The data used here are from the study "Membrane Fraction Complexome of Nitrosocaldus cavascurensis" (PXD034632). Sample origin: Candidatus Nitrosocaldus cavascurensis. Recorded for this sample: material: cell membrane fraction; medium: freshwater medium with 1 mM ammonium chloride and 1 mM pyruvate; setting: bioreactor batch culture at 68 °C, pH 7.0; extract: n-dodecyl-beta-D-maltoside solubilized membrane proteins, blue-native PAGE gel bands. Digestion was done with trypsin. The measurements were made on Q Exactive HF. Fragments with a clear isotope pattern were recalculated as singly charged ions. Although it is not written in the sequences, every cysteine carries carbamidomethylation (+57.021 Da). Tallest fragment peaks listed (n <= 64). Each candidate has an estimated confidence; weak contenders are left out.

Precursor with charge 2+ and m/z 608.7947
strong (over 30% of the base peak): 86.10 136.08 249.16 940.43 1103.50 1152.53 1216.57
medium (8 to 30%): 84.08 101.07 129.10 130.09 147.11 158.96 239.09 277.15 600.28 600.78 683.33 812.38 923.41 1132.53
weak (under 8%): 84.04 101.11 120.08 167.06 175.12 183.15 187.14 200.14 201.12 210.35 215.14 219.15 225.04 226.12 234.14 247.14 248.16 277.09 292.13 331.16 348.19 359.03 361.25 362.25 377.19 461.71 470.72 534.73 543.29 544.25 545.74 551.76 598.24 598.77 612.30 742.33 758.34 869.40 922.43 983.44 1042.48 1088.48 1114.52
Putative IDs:
1. LYQEALENSK and a sodium ion in place of a proton (+21.982 Da), position not fixed by the fragments (prob. 90%)
Ions assigned:
84.04: imm(E-H2O)
84.08: imm(K-NH3)
86.10: imm(L/I)
101.07: imm(Q)
101.11: imm(K)
129.10: y1-H2O
130.09: y1-NH3
136.08: imm(Y)
147.11: y1
234.14: y2
249.16: a2
277.15: b2
292.13: internal-YQ
331.16: y3-NH3
348.19: y3
461.71: y8-H2O++
470.72: y8++
600.28: parent-NH3++
600.78: parent-NH3++ 13C
612.30: y5
683.33: y6
812.38: y7
869.40: b7
922.43: y8-H2O
923.41: y8-NH3
940.43: y8
983.44: b8
1103.50: y9
1216.57: parent